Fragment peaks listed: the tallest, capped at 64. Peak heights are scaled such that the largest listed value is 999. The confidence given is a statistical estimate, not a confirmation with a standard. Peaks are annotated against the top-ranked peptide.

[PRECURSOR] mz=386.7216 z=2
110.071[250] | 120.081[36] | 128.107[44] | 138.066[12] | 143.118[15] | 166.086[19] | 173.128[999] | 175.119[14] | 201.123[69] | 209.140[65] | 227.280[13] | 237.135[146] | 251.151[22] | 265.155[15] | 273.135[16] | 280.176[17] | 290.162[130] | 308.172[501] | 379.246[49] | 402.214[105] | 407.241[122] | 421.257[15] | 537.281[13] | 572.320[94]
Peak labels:
173.128	a2
308.172	internal GIH
110.071	imm. H
237.135	internal HV
407.241	internal GIHV
402.214	y3
572.320	y5
201.123	b2
209.140	internal HV-CO
120.081	imm. F
251.151	internal IH
166.086	y1
421.257	internal LGIH
265.155	y2
Peptide call: SLGIHVF
Match confidence: 35%
Next best: TVVAHVF 20%
More than one peptide fits the precursor and some of the fragments.

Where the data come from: Digestion of the proteins employed trypsin. Method used for fragmentation: HCD.